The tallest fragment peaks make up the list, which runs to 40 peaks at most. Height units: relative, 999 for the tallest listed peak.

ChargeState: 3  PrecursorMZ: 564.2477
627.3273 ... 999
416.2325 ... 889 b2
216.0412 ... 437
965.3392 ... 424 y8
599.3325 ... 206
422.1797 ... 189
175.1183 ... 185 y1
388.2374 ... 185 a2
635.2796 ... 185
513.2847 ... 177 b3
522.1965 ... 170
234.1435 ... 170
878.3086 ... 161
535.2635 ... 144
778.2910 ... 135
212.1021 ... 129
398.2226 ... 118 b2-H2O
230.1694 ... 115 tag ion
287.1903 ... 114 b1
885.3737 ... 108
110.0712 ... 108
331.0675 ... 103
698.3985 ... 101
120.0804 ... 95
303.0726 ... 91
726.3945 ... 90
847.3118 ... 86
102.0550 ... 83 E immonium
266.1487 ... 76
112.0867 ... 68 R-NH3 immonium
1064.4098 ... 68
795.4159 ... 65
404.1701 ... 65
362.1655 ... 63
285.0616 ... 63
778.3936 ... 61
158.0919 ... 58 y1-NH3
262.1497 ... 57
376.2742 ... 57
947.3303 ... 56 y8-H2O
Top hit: [+229.1629]-GEPRGS[+79.9663]TGLANS[+79.9663]R, weak, 40%; or [+229.1629]-GEPRGS[+79.9663]T[+79.9663]GLANSR, very weak, 25%; or [+229.1629]-GEPRGST[+79.9663]GLANS[+79.9663]R, very weak, 25%
Localization is not certain.
Protein: Next to BRCA1 gene 1 protein (Nbr1, P97432)
Position in protein: 876-888
Species: Mus musculus

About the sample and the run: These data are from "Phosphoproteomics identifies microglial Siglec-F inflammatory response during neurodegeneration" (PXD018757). The sample was obtained from Mus musculus. Conditions of this sample: method: TMT labelled, phosphopeptide enrichment, LC-MS/MS; extract: phosphotyrosine enrichment. The proteins underwent trypsin digestion. Fragmented using HCD.